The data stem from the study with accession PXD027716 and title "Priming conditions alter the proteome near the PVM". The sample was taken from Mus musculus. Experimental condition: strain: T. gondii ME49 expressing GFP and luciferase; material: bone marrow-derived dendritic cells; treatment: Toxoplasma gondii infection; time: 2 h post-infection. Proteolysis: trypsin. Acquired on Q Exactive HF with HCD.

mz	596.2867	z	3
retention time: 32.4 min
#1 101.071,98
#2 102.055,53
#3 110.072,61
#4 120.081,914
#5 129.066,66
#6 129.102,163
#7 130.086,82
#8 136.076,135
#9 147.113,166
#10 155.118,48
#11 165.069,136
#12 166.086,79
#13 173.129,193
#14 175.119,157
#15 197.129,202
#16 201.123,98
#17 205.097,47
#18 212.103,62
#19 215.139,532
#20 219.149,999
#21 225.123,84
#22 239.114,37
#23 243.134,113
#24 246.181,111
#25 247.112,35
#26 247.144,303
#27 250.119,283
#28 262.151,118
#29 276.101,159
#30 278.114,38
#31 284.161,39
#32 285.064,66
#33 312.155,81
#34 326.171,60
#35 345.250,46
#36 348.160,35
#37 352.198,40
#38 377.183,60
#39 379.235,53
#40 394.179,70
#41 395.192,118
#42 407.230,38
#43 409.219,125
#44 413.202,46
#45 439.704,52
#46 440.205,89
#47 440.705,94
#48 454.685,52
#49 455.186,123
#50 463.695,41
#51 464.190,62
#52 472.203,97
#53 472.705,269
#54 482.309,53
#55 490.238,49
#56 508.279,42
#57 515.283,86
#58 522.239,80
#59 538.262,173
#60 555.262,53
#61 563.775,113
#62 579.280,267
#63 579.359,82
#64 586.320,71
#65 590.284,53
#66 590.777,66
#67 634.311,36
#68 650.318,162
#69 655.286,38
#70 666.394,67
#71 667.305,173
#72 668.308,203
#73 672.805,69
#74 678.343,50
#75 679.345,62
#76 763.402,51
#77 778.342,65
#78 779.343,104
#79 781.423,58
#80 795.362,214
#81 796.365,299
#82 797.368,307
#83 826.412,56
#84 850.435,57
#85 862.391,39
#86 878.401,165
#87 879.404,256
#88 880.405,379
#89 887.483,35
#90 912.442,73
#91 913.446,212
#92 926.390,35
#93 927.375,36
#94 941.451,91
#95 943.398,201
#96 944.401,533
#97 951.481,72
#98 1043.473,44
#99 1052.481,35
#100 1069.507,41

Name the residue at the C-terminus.
It is lysine (K).

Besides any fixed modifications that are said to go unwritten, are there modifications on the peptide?
Yes. Reportable: oxidation on M5 and carbamidomethylation on C8.

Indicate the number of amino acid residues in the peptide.
Number of residues: 15.

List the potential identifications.
EISIM(ox)QQC(cam)DSPHVVK
Est. probability: 0.99

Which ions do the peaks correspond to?
imm(Q) at 101.07; a1 at 102.06; imm(H) at 110.07; y1-H2O at 129.10; y1-NH3 at 130.09; y1 at 147.11; y3++ at 173.13; a2 at 215.14; b2-H2O at 225.12; b2 at 243.13; y2 at 246.18; b3-H2O at 312.16; y3 at 345.25; y4 at 482.31; y5 at 579.36; b5 at 590.28; y10-NH3++ at 590.78; y6 at 666.39; y11++ at 672.81; y7-H2O at 763.40; y7 at 781.42; y8 at 941.45; y9-NH3 at 1052.48; y9 at 1069.51
Apparently also in the isolation window: FVM(ox)QEEFSR [z=2] - y1 at 175.12; b2 at 247.14; y2 at 262.15; b3 at 394.18; y3 at 409.22; b4 at 522.24; y4 at 538.26; y5 at 667.31; y6 at 795.36